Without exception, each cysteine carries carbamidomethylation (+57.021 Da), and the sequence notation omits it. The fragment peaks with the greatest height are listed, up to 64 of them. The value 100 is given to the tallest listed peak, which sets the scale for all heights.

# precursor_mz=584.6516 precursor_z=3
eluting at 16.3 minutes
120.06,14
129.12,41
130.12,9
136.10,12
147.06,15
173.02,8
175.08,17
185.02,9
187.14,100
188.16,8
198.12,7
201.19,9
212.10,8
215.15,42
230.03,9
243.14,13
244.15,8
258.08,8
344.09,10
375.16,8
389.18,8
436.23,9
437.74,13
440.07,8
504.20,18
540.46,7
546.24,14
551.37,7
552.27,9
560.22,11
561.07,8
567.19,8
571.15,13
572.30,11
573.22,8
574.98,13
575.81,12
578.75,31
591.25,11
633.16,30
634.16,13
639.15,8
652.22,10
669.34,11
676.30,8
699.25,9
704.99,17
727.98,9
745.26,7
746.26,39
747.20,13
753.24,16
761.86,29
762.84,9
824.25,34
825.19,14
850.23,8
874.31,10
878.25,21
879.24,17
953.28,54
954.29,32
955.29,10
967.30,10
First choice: DNNARPPLKLEESIR (confidence 0.99)
Monoisotopic mass: 1750.9326 Da
Precursor mass error: +0.2 ppm
Intensity explained: 34%
Backbone bonds with an ion: 10 of 14
Measured neutral mass: 1750.933 Da
Annotated peaks: y(1) = 175.08 | b(2)-H2O = 212.10 | b(2) = 230.03 | b(3) = 344.09 | y(3) = 375.16 | y(7) 2+ = 437.74 | b(8) 2+ = 440.07 | y(4) = 504.20 | b(10)-H2O 2+ = 551.37 | b(10) 2+ = 560.22 | b(5) = 571.15 | parent-H2O 3+ = 578.75 | y(10) 2+ = 591.25 | y(5) = 633.16 | y(5) M+1 = 634.16 | y(11) 2+ = 669.34 | y(12) 2+ = 704.99 | y(6) = 746.26 | y(6) M+1 = 747.20 | y(13) 2+ = 761.86 | y(7) = 874.31 | b(8) = 878.25

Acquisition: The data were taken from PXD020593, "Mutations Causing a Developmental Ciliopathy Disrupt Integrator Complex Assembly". The study's record names Drosophila melanogaster and Homo sapiens. Sample details: strain: S2. Digestion: trypsin. Mass spectrometer used: Orbitrap Fusion. Low-resolution MS/MS; allow 0.5 m/z on fragment masses.